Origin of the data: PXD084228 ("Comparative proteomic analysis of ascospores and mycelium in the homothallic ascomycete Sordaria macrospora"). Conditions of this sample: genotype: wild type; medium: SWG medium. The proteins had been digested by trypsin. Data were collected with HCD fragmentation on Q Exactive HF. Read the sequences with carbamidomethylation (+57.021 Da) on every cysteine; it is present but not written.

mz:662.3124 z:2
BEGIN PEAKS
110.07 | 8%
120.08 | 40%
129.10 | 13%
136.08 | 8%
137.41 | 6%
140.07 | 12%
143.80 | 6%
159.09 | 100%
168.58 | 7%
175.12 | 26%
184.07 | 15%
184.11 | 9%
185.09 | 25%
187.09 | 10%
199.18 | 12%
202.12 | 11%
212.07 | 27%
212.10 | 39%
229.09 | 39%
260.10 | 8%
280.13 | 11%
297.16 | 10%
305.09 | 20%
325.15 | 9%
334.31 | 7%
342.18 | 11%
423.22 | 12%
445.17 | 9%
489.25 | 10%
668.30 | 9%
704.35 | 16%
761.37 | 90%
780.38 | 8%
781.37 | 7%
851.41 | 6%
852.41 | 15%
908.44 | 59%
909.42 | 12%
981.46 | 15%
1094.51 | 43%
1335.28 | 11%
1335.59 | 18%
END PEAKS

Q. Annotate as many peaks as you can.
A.
imm F: 120.08
imm W: 159.09
y1: 175.12
a2: 202.12
b2-H2O: 212.10
y3: 489.25
y6: 704.35
y7: 761.37
y8: 908.44
y9: 1094.51

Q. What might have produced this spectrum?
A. QTWFGGSAWQR
How sure: 90%